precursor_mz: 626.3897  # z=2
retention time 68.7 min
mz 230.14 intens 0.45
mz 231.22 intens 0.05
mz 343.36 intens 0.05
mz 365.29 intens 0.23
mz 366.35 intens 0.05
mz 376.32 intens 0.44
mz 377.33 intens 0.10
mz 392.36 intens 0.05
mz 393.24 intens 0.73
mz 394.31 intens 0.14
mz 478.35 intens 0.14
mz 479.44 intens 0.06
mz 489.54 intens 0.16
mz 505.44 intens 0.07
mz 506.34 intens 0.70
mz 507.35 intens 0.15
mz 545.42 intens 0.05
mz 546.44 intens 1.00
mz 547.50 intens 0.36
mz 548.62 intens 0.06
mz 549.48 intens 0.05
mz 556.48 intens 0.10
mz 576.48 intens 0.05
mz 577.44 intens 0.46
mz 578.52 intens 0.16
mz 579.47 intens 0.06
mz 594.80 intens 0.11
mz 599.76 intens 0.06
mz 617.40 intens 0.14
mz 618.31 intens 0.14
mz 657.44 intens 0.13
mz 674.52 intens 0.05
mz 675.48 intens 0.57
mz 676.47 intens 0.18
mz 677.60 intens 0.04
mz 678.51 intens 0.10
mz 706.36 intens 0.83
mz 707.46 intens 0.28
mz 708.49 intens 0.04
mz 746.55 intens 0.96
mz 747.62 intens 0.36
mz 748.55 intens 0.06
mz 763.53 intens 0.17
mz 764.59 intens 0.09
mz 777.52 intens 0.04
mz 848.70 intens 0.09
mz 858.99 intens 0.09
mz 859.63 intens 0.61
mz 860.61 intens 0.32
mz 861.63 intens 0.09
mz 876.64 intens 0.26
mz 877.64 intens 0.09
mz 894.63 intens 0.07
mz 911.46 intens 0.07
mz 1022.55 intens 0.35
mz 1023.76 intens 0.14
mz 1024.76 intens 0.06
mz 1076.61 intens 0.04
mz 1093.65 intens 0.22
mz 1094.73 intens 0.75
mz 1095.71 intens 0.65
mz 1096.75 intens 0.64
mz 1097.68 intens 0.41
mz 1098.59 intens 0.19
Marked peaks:
y1	376.32
y2	489.54
y3	546.44
y4	675.48
y5	746.55
y6	859.63
b1	393.24
b2	506.34
b3	577.44
b4	706.36
b5	763.53
b6	876.64
y4-H2O	657.44
a1	365.29
a2	478.35
precursor-H2O^2+	617.40
y1 M+1	377.33
b1 M+1	394.31
b2 M+1	507.35
y3 M+1	547.50
b3 M+1	578.52
y4 M+1	676.47
b4 M+1	707.46
y5 M+1	747.62
b5 M+1	764.59
y6 M+1	860.61
b6 M+1	877.64
Interpretation: [+229.1629]-YLAEGLK[+229.1629] (firm)
PTMs: a TMT 6/10/11-plex tag on the N-terminus and a TMT 6/10/11-plex tag on K7; Calculated mass: 1250.7640 Da; Bond coverage: 6 of 6; Neutral mass: 1250.765 Da; Stretches of unproven order: none

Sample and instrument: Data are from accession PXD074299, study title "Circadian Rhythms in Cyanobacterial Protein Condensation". This sample is of Synechococcus elongatus PCC 7942 = FACHB-805 origin. The sample: strain: PCC 7942; time: dusk; extract: insoluble pellet fraction. Enzyme: trypsin. MS instrument: Orbitrap Fusion Lumos | fragmentation: CID. Low-resolution MS/MS; allow 0.5 m/z on fragment masses.